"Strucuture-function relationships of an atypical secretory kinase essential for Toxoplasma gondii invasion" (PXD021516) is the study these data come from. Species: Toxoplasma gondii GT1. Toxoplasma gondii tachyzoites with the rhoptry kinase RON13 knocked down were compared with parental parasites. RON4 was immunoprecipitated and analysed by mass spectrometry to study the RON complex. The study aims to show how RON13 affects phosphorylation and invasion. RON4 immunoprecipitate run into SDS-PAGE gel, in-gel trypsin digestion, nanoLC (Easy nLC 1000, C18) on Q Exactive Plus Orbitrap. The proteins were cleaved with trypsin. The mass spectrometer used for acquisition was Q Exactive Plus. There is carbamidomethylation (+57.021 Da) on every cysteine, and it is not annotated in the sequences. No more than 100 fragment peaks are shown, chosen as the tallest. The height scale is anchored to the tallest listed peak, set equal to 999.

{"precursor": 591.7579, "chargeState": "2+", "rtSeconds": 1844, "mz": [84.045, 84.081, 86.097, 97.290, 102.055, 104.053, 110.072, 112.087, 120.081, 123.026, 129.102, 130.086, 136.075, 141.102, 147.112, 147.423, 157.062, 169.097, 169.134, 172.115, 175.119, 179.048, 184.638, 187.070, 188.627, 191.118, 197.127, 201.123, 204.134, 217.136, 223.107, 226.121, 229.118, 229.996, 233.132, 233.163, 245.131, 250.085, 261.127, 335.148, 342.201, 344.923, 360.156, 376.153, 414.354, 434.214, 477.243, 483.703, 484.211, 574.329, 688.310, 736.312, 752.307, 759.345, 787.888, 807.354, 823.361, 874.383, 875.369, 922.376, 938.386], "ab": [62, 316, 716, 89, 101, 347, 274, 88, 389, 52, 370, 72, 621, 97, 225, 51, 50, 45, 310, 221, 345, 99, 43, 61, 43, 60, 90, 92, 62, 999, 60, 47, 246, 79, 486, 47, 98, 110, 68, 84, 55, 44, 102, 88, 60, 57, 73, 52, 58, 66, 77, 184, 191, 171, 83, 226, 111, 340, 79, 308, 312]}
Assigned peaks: 175.119 is y_1 +R, 335.148 is y_2 +C, 434.214 is y_3 +V, 736.312 is y_6 +GMN, 807.354 is y_7 +A, 922.376 is y_8 +D, 261.127 is b_2 +M[+15.9949]I, 376.153 is b_3 +D, 360.156 is y_6-NH3^2+, 197.127 is b_2-CH4SO, 233.132 is a_2, 86.097 is L/I immonium, 104.053 is M immonium, 112.087 is R-NH3 immonium
Putative peptide: M[+15.9949]IDAGMNVCR - 90% or MIDAGM[+15.9949]NVCR - 10%
Modifications: oxidation on M1; Molecular formula: C45H79N15O16S3; Theoretical neutral mass: 1181.4991 Da; Precursor mass error: +1.8 ppm; Share of listed intensity explained: 30%; Backbone bonds with an ion: 6 of 9; Protein: Pyruvate kinase (TGGT1_256760, A0A125YPV3); Order not shown by the fragments: M1-I2, G5-N7